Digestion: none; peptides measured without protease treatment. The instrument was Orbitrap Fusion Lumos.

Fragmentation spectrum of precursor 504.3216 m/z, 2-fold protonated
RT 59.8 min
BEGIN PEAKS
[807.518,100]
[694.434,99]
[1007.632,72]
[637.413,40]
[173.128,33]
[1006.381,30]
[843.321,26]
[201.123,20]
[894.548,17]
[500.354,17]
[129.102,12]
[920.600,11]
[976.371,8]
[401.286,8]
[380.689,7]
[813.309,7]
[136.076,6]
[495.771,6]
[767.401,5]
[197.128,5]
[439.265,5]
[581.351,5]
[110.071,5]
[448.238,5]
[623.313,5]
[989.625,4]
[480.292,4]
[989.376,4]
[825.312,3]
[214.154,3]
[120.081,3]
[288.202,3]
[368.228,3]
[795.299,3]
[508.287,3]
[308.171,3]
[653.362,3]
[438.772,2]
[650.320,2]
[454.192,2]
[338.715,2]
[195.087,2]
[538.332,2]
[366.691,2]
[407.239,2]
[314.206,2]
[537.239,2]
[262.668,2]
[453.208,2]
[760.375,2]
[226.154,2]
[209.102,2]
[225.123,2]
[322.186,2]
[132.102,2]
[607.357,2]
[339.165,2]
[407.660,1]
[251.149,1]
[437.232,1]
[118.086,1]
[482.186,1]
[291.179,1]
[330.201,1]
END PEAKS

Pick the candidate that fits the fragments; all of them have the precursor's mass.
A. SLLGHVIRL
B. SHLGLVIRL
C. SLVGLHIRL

The answer is SLLGHVIRL, option A. Matched b and y ion counts: 13 for A, 8 for B and 8 for C.

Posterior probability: 99%
Assignments: y7 = 807.518, y6 = 694.434, precursor = 1007.632, y5 = 637.413, a2 = 173.128, b2 = 201.123, y4 = 500.354, y8 = 920.600, y3 = 401.286, imm(H) = 110.071, a5 = 480.292, y2 = 288.202, b5 = 508.287, internal-LGH = 308.171, b8^2 = 438.772, internal-GH = 195.087, internal-LGHV = 407.239, b3 = 314.206, y1 = 132.102, b6 = 607.357